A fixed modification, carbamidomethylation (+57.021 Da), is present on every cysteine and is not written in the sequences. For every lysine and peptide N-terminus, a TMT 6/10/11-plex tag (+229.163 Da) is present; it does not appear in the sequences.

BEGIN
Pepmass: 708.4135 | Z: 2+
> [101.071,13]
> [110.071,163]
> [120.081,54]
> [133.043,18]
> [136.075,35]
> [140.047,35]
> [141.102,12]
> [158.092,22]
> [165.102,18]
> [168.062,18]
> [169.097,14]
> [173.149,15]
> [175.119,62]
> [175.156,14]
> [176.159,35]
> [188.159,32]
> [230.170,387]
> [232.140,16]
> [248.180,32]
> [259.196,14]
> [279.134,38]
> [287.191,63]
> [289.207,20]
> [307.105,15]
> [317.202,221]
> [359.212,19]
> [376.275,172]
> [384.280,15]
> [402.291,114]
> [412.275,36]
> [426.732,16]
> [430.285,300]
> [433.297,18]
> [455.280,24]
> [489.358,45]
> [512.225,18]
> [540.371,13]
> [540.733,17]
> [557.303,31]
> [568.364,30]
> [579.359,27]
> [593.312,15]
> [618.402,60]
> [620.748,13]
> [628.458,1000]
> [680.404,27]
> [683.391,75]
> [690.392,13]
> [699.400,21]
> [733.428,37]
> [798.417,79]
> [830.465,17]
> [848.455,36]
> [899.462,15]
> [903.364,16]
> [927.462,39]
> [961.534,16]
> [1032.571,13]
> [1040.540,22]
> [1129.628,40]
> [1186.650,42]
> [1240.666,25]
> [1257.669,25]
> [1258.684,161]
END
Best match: GPALDDELK (99%)
Chemical formula: C57[13C]8H108N12[15N]2O20
Calculated monoisotopic mass: 1414.8073 Da
Mass error: +3.6 ppm
Explained intensity: 30%
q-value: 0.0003
Species: Nematostella vectensis
Residues the ladder does not order: none
Explained peaks: [(230.170, "intact tag"), (259.196, "a1"), (287.191, "b1"), (376.275, "y1"), (455.280, "b3"), (489.358, "y2"), (540.371, "a4"), (568.364, "b4"), (618.402, "y3"), (683.391, "b5"), (699.400, "parent-H2O++"), (733.428, "y4"), (798.417, "b6"), (848.455, "y5"), (899.462, "a7"), (927.462, "b7"), (961.534, "y6"), (1032.571, "y7"), (1040.540, "b8"), (1129.628, "y8")]

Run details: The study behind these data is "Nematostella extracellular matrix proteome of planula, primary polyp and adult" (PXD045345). Origin (species): Nematostella vectensis. The sample: material: decellularized mesoglea (extracellular matrix). The peptides come from proteins digested with trypsin. Spectra from Q Exactive.